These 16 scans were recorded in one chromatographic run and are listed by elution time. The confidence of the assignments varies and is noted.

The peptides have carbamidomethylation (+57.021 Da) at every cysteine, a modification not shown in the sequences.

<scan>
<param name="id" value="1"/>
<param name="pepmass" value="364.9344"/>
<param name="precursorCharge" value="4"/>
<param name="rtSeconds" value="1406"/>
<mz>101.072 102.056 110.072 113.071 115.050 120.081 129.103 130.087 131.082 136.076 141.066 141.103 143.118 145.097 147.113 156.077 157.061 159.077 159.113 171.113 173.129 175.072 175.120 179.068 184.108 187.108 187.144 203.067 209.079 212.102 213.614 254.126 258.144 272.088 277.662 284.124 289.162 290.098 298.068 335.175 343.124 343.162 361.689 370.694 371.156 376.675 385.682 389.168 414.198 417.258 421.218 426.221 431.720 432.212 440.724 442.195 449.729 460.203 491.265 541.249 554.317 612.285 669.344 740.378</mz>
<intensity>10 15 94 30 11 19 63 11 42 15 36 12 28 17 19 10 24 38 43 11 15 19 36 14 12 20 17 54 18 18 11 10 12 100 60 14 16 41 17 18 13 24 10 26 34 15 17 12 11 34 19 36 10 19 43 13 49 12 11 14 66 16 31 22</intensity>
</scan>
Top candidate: SDSVAVGTADHNRK
Posterior probability: 99%
Monoisotopic mass: 1455.7066 Da
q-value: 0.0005
Residues the ladder does not order: S1-D2, N12-R13
Assignments: y1 at 147.11 | y3 at 417.26 | y4 at 554.32 | y4^2+ at 277.66 | y5 at 669.34 | y5^2+ at 335.18 | y6 at 740.38 | y6^2+ at 370.69 | y7^2+ at 421.22 | y8^2+ at 449.73 | b2 at 203.07 | b3 at 290.10 | b4 at 389.17 | b5 at 460.20 | y1-H2O at 129.10 | y1-NH3 at 130.09 | y6-H2O^2+ at 361.69 | y8-H2O^2+ at 440.72 | b3-H2O at 272.09 | b4-H2O at 371.16 | b5-H2O at 442.20 | a2 at 175.07 | a5 at 432.21 | int GT-CO at 131.08 | int GT-H2O at 141.07 | int VA-CO at 143.12 | int GT at 159.08 | int SV-CO at 159.11 | int VA at 171.11 | int SV at 187.11 | int SVA at 258.14 | immonium H at 110.07

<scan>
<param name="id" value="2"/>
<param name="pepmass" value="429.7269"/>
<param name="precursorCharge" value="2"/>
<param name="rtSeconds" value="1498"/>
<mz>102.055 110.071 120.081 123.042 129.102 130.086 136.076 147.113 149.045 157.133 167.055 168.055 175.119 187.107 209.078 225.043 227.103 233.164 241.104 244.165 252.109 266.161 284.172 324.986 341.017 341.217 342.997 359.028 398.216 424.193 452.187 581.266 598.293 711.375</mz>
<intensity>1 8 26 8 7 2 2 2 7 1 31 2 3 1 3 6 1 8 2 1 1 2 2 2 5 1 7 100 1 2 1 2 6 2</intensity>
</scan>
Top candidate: FIEANHK
Posterior probability: 85%
Monoisotopic mass: 857.4396 Da
Residues the ladder does not order: E3-A4
Assignments: y1 at 147.11 | y2 at 284.17 | y3 at 398.22 | y5 at 598.29 | y6 at 711.38 | y1-H2O at 129.10 | y1-NH3 at 130.09 | y2-H2O at 266.16 | y5-NH3 at 581.27 | a2 at 233.16 | int EANH at 452.19 | immonium E at 102.06 | immonium H at 110.07 | immonium F at 120.08

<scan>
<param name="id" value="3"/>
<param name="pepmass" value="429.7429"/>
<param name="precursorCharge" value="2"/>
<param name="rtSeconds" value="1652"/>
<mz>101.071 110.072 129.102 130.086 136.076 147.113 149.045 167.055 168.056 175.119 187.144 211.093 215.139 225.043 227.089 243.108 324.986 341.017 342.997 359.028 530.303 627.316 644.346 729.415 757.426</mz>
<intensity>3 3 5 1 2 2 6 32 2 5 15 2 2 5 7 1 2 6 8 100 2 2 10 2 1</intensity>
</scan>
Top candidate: TLNQQVR
Posterior probability: 85%
Monoisotopic mass: 857.4719 Da
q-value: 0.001
Residues the ladder does not order: Q4-V6
Assignments: y1 at 175.12 | y4 at 530.30 | y5 at 644.35 | y6 at 757.43 | b2 at 215.14 | y5-NH3 at 627.32 | a2 at 187.14 | immonium Q at 101.07

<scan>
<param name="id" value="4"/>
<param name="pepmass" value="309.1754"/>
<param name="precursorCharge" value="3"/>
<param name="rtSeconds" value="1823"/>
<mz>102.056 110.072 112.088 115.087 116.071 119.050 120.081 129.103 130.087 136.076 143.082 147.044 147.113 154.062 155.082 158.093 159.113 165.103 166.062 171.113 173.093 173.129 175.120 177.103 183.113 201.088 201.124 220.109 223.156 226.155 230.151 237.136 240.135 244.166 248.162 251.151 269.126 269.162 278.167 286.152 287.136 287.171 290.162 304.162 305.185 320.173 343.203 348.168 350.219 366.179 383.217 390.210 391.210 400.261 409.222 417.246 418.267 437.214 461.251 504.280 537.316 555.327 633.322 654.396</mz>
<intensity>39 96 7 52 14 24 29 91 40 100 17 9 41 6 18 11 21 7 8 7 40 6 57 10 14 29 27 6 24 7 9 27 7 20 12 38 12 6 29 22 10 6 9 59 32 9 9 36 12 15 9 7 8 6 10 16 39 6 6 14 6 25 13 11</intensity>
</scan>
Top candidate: AAEVHLGTK
Posterior probability: 99%
Monoisotopic mass: 924.5029 Da
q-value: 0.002
Residues the ladder does not order: none
Assignments: y1 at 147.11 | y2 at 248.16 | y3 at 305.19 | y4 at 418.27 | y5 at 555.33 | y5^2+ at 278.17 | y6 at 654.40 | b2 at 143.08 | b8^2+ at 390.21 | y1-H2O at 129.10 | y1-NH3 at 130.09 | y2-H2O at 230.15 | y2-NH3^2+ at 116.07 | y3-H2O at 287.17 | y4-H2O at 400.26 | y4-NH3^2+ at 201.12 | y5-H2O at 537.32 | y5-H2O^2+ at 269.16 | y7-H2O^2+ at 383.22 | a2 at 115.09 | int EVH-H2O at 348.17 | int VHL at 350.22 | int EVH at 366.18 | int HLGT at 409.22 | int AEVH at 437.21 | immonium E at 102.06 | immonium H at 110.07

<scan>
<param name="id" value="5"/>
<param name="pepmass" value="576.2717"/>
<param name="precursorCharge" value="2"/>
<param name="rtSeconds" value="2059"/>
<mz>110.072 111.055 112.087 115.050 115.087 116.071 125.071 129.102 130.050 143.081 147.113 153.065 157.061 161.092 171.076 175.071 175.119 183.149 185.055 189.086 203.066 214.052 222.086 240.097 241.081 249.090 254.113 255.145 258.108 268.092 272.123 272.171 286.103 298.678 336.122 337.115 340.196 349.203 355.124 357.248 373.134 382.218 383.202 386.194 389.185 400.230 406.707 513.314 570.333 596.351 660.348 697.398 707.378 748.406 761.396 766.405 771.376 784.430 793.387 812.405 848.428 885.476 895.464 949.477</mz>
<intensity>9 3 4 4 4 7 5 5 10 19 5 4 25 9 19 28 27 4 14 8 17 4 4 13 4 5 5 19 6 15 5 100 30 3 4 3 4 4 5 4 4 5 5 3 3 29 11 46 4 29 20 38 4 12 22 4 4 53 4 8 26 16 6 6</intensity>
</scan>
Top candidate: DSTSTM(ox)LQPR
Posterior probability: 99%
Monoisotopic mass: 1150.5288 Da
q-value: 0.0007
Residues the ladder does not order: D1-S2
Assignments: y1 at 175.12 | y2 at 272.17 | y3 at 400.23 | y4 at 513.31 | y5 at 660.35 | y6 at 761.40 | y7 at 848.43 | y8 at 949.48 | b2 at 203.07 | y2-NH3 at 255.15 | y3-H2O at 382.22 | y3-NH3 at 383.20 | y5-CH4SO at 596.35 | y6-CH4SO at 697.40 | y7-CH4SO at 784.43 | y8-CH4SO at 885.48 | b2-H2O at 185.06 | b3-H2O at 286.10 | b4-H2O at 373.13 | a2 at 175.07 | int ST-CO at 161.09 | int ST-H2O at 171.08 | int ST at 189.09 | int TM(ox) at 249.09 | int STM(ox) at 336.12 | int M(ox)LQ at 389.19 | immonium R-NH3 at 112.09

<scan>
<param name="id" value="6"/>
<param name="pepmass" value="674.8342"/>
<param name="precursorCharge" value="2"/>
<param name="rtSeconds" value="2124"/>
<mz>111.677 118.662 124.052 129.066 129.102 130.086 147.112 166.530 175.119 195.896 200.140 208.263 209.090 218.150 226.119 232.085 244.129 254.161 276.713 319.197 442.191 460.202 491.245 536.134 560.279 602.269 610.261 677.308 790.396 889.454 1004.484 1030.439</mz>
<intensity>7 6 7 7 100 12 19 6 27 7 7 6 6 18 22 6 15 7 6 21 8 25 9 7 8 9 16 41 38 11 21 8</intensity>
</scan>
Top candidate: TDKDVLGEGDTAK
Posterior probability: 99%
Monoisotopic mass: 1347.6518 Da
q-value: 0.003
Residues the ladder does not order: T1-K3, G7-E8, G9-D10
Assignments: y1 at 147.11 | y2 at 218.15 | y3 at 319.20 | y5 at 491.25 | y7 at 677.31 | y8 at 790.40 | y9 at 889.45 | y10 at 1004.48 | b4 at 460.20 | y1-H2O at 129.10 | y1-NH3 at 130.09 | y2-H2O at 200.14 | y6-H2O at 602.27 | b4-H2O at 442.19 | int DK at 244.13

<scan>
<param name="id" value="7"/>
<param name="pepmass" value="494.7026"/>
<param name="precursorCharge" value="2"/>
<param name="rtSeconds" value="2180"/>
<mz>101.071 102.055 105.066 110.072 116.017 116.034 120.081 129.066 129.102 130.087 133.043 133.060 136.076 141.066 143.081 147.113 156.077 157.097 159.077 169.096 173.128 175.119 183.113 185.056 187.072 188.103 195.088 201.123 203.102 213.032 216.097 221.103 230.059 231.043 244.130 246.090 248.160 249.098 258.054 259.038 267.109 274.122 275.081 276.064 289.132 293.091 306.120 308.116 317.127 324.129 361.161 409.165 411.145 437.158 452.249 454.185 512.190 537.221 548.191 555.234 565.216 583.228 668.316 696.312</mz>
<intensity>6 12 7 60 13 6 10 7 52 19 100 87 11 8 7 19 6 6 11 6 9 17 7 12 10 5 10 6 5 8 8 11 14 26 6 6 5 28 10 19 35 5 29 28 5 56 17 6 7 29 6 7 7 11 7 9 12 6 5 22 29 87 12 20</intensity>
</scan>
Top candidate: EHGMGAICN
Posterior probability: 99%
Monoisotopic mass: 987.3902 Da
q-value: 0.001
Residues the ladder does not order: E1-H2, M4-G5
Assignments: y1 at 133.06 | y2 at 293.09 | b2 at 267.11 | b3 at 324.13 | b5 at 512.19 | b6 at 583.23 | b7 at 696.31 | y1-NH3 at 116.03 | y2-H2O at 275.08 | y2-NH3 at 276.06 | b2-H2O at 249.10 | b3-H2O at 306.12 | b4-H2O at 437.16 | b6-H2O at 565.22 | a1 at 102.06 | a6 at 555.23 | a7 at 668.32 | int GA-CO at 101.07 | int GA at 129.07 | int HG at 195.09 | int GMG at 246.09 | int IC at 274.12 | int GMGA at 317.13 | immonium H at 110.07 | immonium C(cam) at 133.04

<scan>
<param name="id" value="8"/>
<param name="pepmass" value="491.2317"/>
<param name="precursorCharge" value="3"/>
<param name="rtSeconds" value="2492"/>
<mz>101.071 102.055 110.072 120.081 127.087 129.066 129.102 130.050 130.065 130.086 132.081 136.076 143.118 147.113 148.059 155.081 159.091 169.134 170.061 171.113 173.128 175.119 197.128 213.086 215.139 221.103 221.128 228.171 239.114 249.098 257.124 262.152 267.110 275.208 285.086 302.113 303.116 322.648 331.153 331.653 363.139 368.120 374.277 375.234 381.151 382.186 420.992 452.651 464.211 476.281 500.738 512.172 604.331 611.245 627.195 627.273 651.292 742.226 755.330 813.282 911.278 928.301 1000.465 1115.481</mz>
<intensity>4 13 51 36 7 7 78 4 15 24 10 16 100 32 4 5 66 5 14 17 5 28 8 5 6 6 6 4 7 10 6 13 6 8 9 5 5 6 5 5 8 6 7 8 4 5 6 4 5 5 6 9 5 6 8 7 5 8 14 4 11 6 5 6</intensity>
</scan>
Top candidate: AVWDDGSHDDVKK
Posterior probability: 99%
Monoisotopic mass: 1470.6739 Da
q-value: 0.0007
Residues the ladder does not order: A1-V2, W3-D4, D5-H8
Assignments: y1 at 147.11 | y2 at 275.21 | y3 at 374.28 | y5 at 604.33 | y9 at 1000.47 | y9^2+ at 500.74 | y11^2+ at 651.29 | b2 at 171.11 | y1-H2O at 129.10 | y1-NH3 at 130.09 | a2 at 143.12 | int VK at 228.17 | int WD at 302.11 | int HDD at 368.12 | immonium H at 110.07 | immonium W at 159.09

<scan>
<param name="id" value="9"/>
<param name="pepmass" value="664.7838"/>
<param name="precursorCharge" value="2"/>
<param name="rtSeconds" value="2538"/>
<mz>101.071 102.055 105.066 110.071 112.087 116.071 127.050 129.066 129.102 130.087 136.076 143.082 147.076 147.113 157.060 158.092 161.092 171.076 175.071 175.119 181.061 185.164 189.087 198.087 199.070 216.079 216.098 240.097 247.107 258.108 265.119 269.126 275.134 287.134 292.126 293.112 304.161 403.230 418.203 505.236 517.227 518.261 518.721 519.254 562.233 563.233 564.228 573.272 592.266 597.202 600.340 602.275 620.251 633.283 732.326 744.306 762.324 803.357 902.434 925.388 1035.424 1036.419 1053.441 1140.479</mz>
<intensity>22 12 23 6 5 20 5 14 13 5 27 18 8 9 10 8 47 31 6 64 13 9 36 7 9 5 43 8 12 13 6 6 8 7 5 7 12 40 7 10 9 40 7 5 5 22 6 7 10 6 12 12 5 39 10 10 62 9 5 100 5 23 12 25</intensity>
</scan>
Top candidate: TSSQYEDDVER
Posterior probability: 99%
Monoisotopic mass: 1327.5528 Da
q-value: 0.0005
Residues the ladder does not order: T1-S2
Assignments: y1 at 175.12 | y2 at 304.16 | y3 at 403.23 | y4 at 518.26 | y5 at 633.28 | y6 at 762.32 | y7 at 925.39 | y8 at 1053.44 | y9 at 1140.48 | b2 at 189.09 | y1-NH3 at 158.09 | y2-NH3 at 287.13 | y8-NH3 at 1036.42 | y9-NH3^2+ at 562.23 | b2-H2O at 171.08 | b3-H2O at 258.11 | a2 at 161.09 | int SS-CO at 147.08 | int SS-H2O at 157.06 | int SS at 175.07 | int SQ-H2O at 198.09 | int SQ at 216.10 | int YE-CO at 265.12 | int QY at 292.13 | int YE at 293.11 | immonium Q at 101.07 | immonium E at 102.06 | immonium R-NH3 at 112.09 | immonium Y at 136.08

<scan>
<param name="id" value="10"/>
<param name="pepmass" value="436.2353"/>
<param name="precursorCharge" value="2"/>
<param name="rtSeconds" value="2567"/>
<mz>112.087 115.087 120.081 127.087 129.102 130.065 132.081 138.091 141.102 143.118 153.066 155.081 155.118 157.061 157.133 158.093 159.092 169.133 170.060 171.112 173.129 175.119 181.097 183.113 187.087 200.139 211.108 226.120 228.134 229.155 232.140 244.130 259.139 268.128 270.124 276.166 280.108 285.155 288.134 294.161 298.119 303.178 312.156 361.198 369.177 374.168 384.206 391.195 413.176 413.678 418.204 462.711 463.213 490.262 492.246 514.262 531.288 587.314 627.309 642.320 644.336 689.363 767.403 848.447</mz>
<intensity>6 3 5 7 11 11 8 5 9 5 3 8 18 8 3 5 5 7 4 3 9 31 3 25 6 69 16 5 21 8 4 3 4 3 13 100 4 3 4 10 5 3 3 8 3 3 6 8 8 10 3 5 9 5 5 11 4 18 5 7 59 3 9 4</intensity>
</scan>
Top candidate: NLGPVDTR
Posterior probability: 99%
Monoisotopic mass: 870.4559 Da
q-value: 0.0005
Residues the ladder does not order: N1-L2
Assignments: y1 at 175.12 | y2 at 276.17 | y3 at 391.20 | y4 at 490.26 | y5 at 587.31 | y5^2+ at 294.16 | y6 at 644.34 | b2 at 228.13 | b3 at 285.16 | y1-NH3 at 158.09 | y2-NH3 at 259.14 | y3-NH3 at 374.17 | y6-NH3 at 627.31 | b2-NH3 at 211.11 | b3-NH3 at 268.13 | a2 at 200.14 | int GP-CO at 127.09 | int LG-CO at 143.12 | int GP at 155.08 | int LG at 171.11 | int PVD at 312.16 | int GPVD at 369.18 | immonium R-NH3 at 112.09

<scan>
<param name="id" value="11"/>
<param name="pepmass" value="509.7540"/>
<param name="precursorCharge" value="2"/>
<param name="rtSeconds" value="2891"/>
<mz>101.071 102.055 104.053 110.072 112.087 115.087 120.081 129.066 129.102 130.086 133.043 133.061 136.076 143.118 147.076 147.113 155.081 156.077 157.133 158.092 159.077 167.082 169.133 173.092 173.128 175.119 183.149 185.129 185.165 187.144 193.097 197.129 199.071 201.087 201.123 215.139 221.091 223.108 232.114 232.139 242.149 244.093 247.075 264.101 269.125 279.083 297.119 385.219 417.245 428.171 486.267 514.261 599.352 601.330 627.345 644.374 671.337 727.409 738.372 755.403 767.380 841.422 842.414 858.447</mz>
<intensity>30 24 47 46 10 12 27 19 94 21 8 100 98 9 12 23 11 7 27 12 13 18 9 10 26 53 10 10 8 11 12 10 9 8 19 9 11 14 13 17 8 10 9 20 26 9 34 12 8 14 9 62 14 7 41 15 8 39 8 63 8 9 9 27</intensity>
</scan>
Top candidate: RVEELQMN
Posterior probability: 98%
Monoisotopic mass: 1017.4913 Da
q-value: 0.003
Residues the ladder does not order: R1-E3
Assignments: y1 at 133.06 | y2 at 264.10 | b3 at 385.22 | b4 at 514.26 | b5 at 627.35 | b6 at 755.40 | y2-NH3 at 247.08 | b6-NH3 at 738.37 | a4 at 486.27 | a5 at 599.35 | a6 at 727.41 | immonium Q at 101.07 | immonium E at 102.06 | immonium M at 104.05 | immonium R-NH3 at 112.09

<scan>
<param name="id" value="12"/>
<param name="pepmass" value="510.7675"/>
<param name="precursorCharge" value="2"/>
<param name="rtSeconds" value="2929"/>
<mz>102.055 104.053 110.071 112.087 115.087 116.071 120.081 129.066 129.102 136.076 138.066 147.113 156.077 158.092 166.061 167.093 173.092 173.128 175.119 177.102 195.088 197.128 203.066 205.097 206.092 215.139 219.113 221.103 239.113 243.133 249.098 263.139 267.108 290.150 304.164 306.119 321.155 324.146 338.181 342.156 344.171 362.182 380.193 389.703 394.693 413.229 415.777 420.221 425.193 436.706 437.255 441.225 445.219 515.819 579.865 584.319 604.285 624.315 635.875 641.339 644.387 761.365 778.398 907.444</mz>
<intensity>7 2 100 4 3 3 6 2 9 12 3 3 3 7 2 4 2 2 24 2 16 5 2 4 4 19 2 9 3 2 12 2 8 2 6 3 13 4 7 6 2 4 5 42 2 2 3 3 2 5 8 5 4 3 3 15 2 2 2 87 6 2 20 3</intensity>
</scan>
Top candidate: LEHGFVYR
Posterior probability: 99%
Monoisotopic mass: 1019.5189 Da
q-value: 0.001
Residues the ladder does not order: none
Assignments: y1 at 175.12 | y2 at 338.18 | y3 at 437.26 | y4 at 584.32 | y5 at 641.34 | y6 at 778.40 | y6^2+ at 389.70 | y7 at 907.44 | b2 at 243.13 | b3 at 380.19 | b4^2+ at 219.11 | y1-NH3 at 158.09 | y2-NH3 at 321.16 | y3-NH3 at 420.22 | y5-NH3 at 624.32 | y6-NH3 at 761.37 | y7-H2O^2+ at 445.22 | b3-H2O at 362.18 | a2 at 215.14 | int HG-CO at 167.09 | int GF-CO at 177.10 | int HG at 195.09 | int GF at 205.10 | int EH-CO at 239.11 | int EH-H2O at 249.10 | int VY at 263.14 | int EH at 267.11 | int GFV at 304.16 | int HGF at 342.16 | int HGFV at 441.23 | immonium E at 102.06 | immonium H at 110.07 | immonium R-NH3 at 112.09 | immonium F at 120.08 | immonium Y at 136.08

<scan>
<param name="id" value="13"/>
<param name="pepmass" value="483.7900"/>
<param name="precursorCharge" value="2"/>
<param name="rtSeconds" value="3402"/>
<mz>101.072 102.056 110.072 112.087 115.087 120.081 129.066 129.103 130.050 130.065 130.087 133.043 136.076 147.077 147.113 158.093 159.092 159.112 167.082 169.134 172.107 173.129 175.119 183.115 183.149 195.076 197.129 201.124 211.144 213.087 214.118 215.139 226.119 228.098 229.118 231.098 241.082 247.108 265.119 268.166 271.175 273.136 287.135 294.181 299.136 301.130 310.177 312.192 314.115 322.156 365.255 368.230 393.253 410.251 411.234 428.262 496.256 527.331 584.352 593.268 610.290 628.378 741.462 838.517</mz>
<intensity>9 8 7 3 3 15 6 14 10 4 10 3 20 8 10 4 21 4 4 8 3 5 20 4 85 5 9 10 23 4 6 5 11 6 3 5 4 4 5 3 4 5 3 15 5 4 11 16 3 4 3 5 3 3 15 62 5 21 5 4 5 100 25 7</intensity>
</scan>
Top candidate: GAPITVPVGR
Posterior probability: 99%
Monoisotopic mass: 965.5658 Da
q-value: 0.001
Residues the ladder does not order: G1-A2, P7-G9
Assignments: y1 at 175.12 | y4 at 428.26 | y5 at 527.33 | y6 at 628.38 | y7 at 741.46 | y8 at 838.52 | b2 at 129.07 | b3 at 226.12 | y1-NH3 at 158.09 | y4-H2O at 410.25 | y4-NH3 at 411.23 | a2 at 101.07 | int PIT-H2O at 294.18 | int PIT at 312.19 | immonium R-NH3 at 112.09

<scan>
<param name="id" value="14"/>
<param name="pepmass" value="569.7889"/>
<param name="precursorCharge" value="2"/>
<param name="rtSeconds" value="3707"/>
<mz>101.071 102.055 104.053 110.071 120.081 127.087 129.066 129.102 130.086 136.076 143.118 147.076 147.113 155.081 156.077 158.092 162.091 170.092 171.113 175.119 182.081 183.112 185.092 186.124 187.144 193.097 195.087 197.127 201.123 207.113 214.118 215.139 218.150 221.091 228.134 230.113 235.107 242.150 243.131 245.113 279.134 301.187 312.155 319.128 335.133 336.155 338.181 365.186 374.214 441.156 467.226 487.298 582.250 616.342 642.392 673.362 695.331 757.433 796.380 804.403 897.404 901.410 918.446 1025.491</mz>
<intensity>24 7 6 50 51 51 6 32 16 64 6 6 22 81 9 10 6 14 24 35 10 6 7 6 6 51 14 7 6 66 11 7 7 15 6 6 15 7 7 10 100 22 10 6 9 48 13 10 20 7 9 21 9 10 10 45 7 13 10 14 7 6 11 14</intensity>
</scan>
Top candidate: IGATTLDEYR
Posterior probability: 50%
Other possibilities: IGATTIDEYR - 50%
Mass alone cannot separate the I and L versions.
Assignments for the first candidate: y1 at 175.12 | y2 at 338.18 | y3 at 467.23 | y4 at 582.25 | y5 at 695.33 | y6 at 796.38 | y9 at 1025.49 | b2 at 171.11 | b3 at 242.15 | y1-NH3 at 158.09 | a2 at 143.12 | immonium E at 102.06 | immonium Y at 136.08

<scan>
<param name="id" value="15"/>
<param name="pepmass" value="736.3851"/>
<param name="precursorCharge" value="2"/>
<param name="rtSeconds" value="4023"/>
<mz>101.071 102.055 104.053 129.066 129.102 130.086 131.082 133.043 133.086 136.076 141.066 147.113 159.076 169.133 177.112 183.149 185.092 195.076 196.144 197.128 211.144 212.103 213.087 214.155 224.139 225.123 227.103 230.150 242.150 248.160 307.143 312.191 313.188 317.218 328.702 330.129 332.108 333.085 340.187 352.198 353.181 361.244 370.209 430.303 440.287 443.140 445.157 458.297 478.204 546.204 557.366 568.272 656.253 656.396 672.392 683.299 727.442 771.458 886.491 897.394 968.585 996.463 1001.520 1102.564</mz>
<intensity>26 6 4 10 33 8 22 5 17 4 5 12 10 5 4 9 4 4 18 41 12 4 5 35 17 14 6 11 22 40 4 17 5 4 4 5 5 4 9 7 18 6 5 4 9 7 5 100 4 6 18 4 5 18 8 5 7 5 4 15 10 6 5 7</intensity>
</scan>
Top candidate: QLQTDDVDVPLTK
Posterior probability: 99%
Monoisotopic mass: 1470.7566 Da
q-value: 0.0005
Residues the ladder does not order: Q1-L2
Assignments: y1 at 147.11 | y2 at 248.16 | y3 at 361.24 | y4 at 458.30 | y5 at 557.37 | y6 at 672.39 | y7 at 771.46 | y8 at 886.49 | y9 at 1001.52 | y10 at 1102.56 | b2 at 242.15 | b3 at 370.21 | y1-H2O at 129.10 | y1-NH3 at 130.09 | y2-H2O at 230.15 | y4-H2O at 440.29 | b2-H2O at 224.14 | b2-NH3 at 225.12 | b3-H2O at 352.20 | b3-NH3 at 353.18 | b5-H2O at 568.27 | b6-H2O at 683.30 | b8-H2O at 897.39 | b9-H2O at 996.46 | a1 at 101.07 | a2 at 214.16 | int VP-CO at 169.13 | int PL-CO at 183.15 | int VP at 197.13 | int PL at 211.14 | int PLT at 312.19 | int DDV at 330.13 | int TDD at 332.11 | int DDVD at 445.16

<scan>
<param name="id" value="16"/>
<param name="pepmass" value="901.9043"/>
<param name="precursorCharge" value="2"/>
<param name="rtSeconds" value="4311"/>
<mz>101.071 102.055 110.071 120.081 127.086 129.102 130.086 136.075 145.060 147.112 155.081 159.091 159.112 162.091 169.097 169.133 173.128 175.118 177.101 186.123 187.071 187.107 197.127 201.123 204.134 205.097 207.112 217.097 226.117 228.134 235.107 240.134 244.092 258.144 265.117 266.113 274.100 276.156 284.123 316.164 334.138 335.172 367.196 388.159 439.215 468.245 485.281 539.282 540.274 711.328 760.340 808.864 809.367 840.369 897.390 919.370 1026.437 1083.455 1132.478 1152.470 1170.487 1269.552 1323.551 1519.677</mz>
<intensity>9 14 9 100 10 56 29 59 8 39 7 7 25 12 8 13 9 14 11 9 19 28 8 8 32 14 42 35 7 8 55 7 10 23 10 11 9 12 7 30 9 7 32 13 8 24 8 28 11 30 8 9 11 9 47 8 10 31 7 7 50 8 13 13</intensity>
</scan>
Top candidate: EGPPVFEQPEMTYEK + a sodium ion in place of a proton (+21.982 Da) (site open)
Posterior probability: 90%
Assignments: y1 at 147.11 | y2 at 276.16 | y3 at 439.22 | y4 at 540.27 | y7 at 919.37 | y10 at 1323.55 | y12 at 1519.68 | y12^2+ at 760.34 | y13^2+ at 808.86 | b2 at 187.07 | b3 at 284.12 | b10 at 1132.48 | y1-H2O at 129.10 | y1-NH3 at 130.09 | y2-H2O at 258.14 | b3-H2O at 266.11 | a1 at 102.06 | immonium Q at 101.07 | immonium F at 120.08 | immonium Y at 136.08 | y13^2+ isotope at 809.37

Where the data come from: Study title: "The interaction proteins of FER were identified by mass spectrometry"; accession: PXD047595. Source organism: Arabidopsis thaliana. Bead-bound IP proteins denatured in GdmCl, filter-aided (10 kDa) trypsin digestion, C18 StageTip desalting; nano-LC C18 90 min gradient on Q Exactive Plus, top-20 DDA HCD. Protease for the digest: trypsin. Setup: Q Exactive Plus, HCD.